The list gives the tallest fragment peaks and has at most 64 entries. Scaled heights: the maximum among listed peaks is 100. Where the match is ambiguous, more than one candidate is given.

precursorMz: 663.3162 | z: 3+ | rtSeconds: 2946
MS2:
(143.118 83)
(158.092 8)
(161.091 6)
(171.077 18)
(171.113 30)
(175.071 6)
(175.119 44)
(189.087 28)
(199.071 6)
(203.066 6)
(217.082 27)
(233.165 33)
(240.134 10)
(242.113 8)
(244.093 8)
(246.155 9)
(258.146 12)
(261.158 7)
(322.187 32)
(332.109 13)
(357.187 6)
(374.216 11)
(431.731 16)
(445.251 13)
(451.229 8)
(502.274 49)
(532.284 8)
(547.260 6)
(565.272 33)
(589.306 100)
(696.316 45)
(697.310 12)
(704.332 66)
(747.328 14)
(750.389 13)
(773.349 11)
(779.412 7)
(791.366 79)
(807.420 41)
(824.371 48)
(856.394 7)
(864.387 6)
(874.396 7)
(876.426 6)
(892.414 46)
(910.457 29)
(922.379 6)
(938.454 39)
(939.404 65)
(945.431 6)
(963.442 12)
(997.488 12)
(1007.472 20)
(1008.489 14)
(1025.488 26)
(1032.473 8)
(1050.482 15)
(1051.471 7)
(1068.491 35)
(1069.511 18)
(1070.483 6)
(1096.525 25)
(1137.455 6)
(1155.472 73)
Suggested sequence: FIDRFAGMSATSDSGAQAR - secure
Modified residues: none
Elemental formula: C83H130N26O29S
Monoisotopic mass: 1986.9218 Da
Bond coverage: 15 of 18
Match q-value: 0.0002
Protein: C3/C5 convertase (DPMN_149684, A0A9D4J5J2)
Location: 162-180
Protein's organism: Dreissena polymorpha
Observed mass: 1986.927 Da
Peak labels: y6 589.306, y8 791.366, y7 704.332, y5 502.274, y9 892.414, y1 175.119, b7 807.420, b8 938.454, a2 233.165, a8 910.457, int(TS) 189.087, b9 1025.488, b10 1096.525, b9-H2O 1007.472, int(TS-H2O) 171.077, y11 1050.482, b6 750.389, y4 445.251, a9 997.488, y10 963.442, y8-H2O 773.349, y3 374.216, y2 246.155, b4 532.284, y11-H2O 1032.473, y1-NH3 158.092, y9-H2O 874.396, b2 261.158, int(TS-CO) 161.091, int(SD) 203.066, y17++ 864.387, y3-NH3 357.187, y10-H2O 945.431, int(SD-CO) 175.071
Probable second peptide in the scan: GISEDQMNEFR [z=2] - b2 171.113, b3 258.146, y2 322.187, y3 451.229, y4 565.272, y5 696.316, y6 824.371, y7 939.404, y9 1155.472

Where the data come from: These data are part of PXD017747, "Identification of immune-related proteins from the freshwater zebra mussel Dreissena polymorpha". Sample organism: Dreissena polymorpha. Protease for the digest: trypsin. Spectra were acquired on Q Exactive HF.